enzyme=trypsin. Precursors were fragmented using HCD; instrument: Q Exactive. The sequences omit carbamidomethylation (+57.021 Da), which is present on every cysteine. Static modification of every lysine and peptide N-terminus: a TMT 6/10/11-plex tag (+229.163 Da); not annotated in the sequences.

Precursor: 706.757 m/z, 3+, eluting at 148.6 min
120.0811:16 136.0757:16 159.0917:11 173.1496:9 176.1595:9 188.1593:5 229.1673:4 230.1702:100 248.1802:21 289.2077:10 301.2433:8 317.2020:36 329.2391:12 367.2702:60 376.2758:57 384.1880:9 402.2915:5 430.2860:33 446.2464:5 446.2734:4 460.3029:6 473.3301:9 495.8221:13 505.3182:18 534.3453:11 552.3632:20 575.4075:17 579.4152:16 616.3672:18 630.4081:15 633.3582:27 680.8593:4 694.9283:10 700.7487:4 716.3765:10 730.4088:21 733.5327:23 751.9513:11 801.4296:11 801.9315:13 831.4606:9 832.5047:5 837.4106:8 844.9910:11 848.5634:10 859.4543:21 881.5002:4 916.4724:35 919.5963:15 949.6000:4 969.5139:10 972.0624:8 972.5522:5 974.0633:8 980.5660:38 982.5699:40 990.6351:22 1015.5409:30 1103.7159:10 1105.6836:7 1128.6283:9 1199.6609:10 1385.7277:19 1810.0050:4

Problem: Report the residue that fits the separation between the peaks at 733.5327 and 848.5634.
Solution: That is a gap of 115.0307, so it matches aspartate (D) (residue mass 115.0269).

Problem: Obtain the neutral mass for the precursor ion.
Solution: 2117.249 Da, calculated as (m/z − 1.00728) × 3.

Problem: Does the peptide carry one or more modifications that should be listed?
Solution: Nope.

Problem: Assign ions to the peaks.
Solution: {"y1 +K": 376.2758, "y2 +K": 733.5327, "y2 2+": 367.2702, "y3 +D": 848.5634, "y4 +A": 919.5963, "y4 2+": 460.3029, "y5 +A": 990.6351, "y5 2+": 495.8221, "y6 +L": 1103.7159, "y6 2+": 552.3632, "y8 2+ +GV": 630.4081, "y9 2+ +E": 694.9283, "y10 2+ +N": 751.9513, "y11 2+ +W": 844.9910, "b1 +S": 317.2020, "b2 +L": 430.2860, "b3 +W": 616.3672, "b4 +N": 730.4088, "b5 +E": 859.4543, "b6 +G": 916.4724, "b7 +V": 1015.5409, "b8 +L": 1128.6283, "b9 +A": 1199.6609, "b11 +AD": 1385.7277, "a1": 289.2077, "a2": 402.2915, "a5": 831.4606, "precursor-H2O 3+": 700.7487, "immonium W": 159.0917, "tag ion": 230.1702}

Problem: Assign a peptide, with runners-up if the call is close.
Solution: SLWNEGVLAADKK, 0.99

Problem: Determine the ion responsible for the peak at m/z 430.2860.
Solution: Ion: b2. m/z: 430.2860. Corresponds to the first 2 residues (SL), charge 1+.

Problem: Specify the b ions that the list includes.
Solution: b1, b2, b3, b4, b5, b6, b7, b8, b9 and b11.